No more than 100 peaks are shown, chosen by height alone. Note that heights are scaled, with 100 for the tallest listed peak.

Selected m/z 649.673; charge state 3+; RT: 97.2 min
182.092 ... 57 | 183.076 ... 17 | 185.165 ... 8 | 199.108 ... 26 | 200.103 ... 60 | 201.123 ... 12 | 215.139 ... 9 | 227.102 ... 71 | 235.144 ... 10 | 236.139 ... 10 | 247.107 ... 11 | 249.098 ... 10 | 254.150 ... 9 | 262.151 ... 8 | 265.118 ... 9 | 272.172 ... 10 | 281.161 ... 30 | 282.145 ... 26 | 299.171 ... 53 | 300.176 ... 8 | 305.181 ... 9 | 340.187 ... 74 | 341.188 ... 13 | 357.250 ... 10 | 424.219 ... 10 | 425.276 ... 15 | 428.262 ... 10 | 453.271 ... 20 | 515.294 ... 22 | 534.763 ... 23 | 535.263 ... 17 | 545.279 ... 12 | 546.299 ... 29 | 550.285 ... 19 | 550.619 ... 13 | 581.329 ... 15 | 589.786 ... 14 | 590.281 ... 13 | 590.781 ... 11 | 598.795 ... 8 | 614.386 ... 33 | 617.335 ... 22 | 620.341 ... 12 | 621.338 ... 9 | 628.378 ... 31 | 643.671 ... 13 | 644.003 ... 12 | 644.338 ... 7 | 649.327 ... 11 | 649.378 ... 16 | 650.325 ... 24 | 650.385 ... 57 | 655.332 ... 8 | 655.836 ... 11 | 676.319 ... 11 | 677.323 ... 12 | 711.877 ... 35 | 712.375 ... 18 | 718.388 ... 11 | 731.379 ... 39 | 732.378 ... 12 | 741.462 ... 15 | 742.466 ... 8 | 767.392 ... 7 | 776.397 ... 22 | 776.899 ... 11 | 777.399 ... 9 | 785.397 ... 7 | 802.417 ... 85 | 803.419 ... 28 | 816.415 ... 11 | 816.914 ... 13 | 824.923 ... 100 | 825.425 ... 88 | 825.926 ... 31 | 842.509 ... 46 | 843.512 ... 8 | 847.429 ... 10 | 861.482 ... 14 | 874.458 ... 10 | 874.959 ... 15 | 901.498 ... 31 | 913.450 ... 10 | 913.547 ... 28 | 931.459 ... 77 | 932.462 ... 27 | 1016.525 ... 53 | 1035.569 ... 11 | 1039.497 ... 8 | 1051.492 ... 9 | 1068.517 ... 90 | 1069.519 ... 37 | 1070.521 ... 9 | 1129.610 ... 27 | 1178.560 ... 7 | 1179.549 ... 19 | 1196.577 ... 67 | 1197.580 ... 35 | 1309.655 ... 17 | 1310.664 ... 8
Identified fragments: 262.15 = y2 +SR, 546.30 = y5 +GNI, 617.34 = y6 +A, 731.38 = y7 +N, 802.42 = y8 +A, 931.46 = y9 +E, 1068.52 = y10 +H, 534.76 = y10^2, 1196.58 = y11 +Q, 598.80 = y11^2, 1309.66 = y12 +I, 655.33 = y12^2, 711.88 = y13^2 +L, 776.40 = y14^2 +E, 824.92 = y15^2 +P, 550.29 = y15^3, 874.46 = y16^2 +V, 200.10 = b2 +QA, 299.17 = b3 +V, 236.14 = y4-H2O^2, 785.40 = y8-NH3, 913.45 = y9-H2O, 1051.49 = y10-NH3, 1178.56 = y11-H2O, 1179.55 = y11-NH3, 589.79 = y11-H2O^2, 767.39 = y14-H2O^2, 816.42 = y15-NH3^2, 182.09 = b2-H2O, 183.08 = b2-NH3, 281.16 = b3-H2O, 282.15 = b3-NH3, 620.34 = b6-H2O, 861.48 = b8-H2O, 643.67 = p-H2O^3, 199.11 = internal PE-CO, 201.12 = internal IS, 227.10 = internal PE, 340.19 = internal PEL, 453.27 = internal PELI, 581.33 = internal PELIQ, 718.39 = internal PELIQH, 300.18 = b3 isotope, 341.19 = internal PEL isotope, 535.26 = y10^2 isotope, 550.62 = y15^3 isotope, 644.00 = p-H2O^3 isotope, 644.34 = p-H2O^3 2nd isotope, 655.84 = y12^2 isotope, 712.38 = y13^2 isotope, 732.38 = y7 isotope, 776.90 = y14^2 isotope, 777.40 = y14^2 2nd isotope, 803.42 = y8 isotope, 816.91 = y15-NH3^2 isotope, 825.43 = y15^2 isotope, 825.93 = y15^2 2nd isotope, 874.96 = y16^2 isotope, 932.46 = y9 isotope, 1069.52 = y10 isotope, 1070.52 = y10 2nd isotope, 1197.58 = y11 isotope, 1310.66 = y12 isotope
Sequence: QAVPELIQHEANAGNISR
Probability correct: 99%
Mods: none; Formula: C82H135N27O28; Calculated monoisotopic mass: 1945.9970 Da; Share of listed intensity explained: 73%; Protein's organism: Chlorobaculum tepidum; Order taken from the database: Q1-A2, G14-I16, S17-R18
Looks chimeric with: LGSQATIISGVPR (2+), giving 272.17 = y2, 428.26 = y4, 515.29 = y5, 628.38 = y6, 741.46 = y7, 842.51 = y8, 913.55 = y9

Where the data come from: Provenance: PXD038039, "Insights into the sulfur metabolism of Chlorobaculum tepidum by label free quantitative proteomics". The biological material was derived from Chlorobaculum tepidum TLS. Conditions of this sample: material: whole cell lysate; time: 20 hours post incubation. The digest was prepared with trypsin. The experiment used HCD for fragmentation.